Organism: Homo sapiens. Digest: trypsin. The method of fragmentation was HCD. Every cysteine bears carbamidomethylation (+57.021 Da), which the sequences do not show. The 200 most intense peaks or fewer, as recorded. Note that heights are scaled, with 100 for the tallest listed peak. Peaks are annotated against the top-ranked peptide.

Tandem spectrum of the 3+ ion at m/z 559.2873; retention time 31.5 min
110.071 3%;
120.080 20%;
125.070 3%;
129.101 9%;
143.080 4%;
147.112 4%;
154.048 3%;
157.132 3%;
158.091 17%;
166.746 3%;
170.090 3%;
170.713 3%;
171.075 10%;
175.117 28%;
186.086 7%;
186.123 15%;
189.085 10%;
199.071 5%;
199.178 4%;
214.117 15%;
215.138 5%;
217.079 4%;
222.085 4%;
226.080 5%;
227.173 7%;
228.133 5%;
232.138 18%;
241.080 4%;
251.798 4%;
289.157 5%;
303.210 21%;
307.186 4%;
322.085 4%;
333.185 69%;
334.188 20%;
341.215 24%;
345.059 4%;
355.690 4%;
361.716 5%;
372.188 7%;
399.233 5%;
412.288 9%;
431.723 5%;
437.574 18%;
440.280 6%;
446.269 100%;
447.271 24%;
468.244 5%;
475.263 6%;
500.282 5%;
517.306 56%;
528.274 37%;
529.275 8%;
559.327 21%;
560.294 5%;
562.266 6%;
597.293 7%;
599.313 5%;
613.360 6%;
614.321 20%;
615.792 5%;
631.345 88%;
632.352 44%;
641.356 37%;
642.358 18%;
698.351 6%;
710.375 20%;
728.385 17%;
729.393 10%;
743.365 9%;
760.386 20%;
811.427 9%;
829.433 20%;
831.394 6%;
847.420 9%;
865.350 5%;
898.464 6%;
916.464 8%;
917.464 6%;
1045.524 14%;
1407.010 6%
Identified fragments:
| m/z | ion |
|---|---|
| 158.091 | y1-17 |
| 171.075 | internal ST-18 |
| 175.117 | y1 |
| 186.086 | internal NA |
| 189.085 | internal ST |
| 199.071 | internal SE-18 |
| 215.138 | internal LT |
| 217.079 | internal SE |
| 232.138 | y2 |
| 333.185 | y3 |
| 334.188 | y3 iso1 |
| 355.690 | b6-18^2+ |
| 372.188 | y7-17^2+ |
| 399.233 | b3 |
| 446.269 | y4 |
| 447.271 | y4 iso1 |
| 500.282 | y5-17 |
| 517.306 | y5 |
| 528.274 | b4 |
| 529.275 | b4 iso1 |
| 613.360 | a5 |
| 614.321 | y6-17 |
| 615.792 | b11^2+ |
| 631.345 | y6 |
| 632.352 | y6 iso1 |
| 641.356 | b5 |
| 642.358 | b5 iso1 |
| 710.375 | b6-18 |
| 728.385 | b6 |
| 729.393 | b6 iso1 |
| 743.365 | y7-17 |
| 760.386 | y7 |
| 811.427 | b7-18 |
| 829.433 | b7 |
| 847.420 | y8 |
| 898.464 | b8-18 |
| 916.464 | b8 |
| 917.464 | b8 iso1 |
Leading candidate: LREQ(+0.98)LSTSENALTGR (prob. 99%)
Modifications: deamidation on Q4 | Calculated monoisotopic mass: 1674.8537 Da | Mass error: -8.1 ppm | Matched intensity: 71% | Bond coverage: 12 of 14 | Protein: Aryl hydrocarbon receptor nuclear translocator (ARNT, P27540) | Position in protein: 221-235 | Protein's organism: Homo sapiens | Neutral mass: 1674.840 Da | Order taken from the database: L1-E3